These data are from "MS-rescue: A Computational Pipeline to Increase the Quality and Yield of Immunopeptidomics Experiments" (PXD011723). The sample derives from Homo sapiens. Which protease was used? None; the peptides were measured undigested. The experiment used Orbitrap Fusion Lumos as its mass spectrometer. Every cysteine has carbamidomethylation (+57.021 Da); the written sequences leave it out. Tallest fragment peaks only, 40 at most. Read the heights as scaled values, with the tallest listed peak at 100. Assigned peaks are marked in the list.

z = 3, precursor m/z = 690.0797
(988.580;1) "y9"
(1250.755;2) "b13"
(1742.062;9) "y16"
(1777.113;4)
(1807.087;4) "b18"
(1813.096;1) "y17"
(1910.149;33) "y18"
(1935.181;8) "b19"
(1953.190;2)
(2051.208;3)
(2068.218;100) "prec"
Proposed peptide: SAPAPKKGSKKAVTKAQKKD
Probability correct: 0.90
Modified residues: none
Molecular formula: C90H162N28O27
Intensity explained: 95%
Order not fixed by the main ion series: S1-A2, P5-K11, A12-V13, T14-K18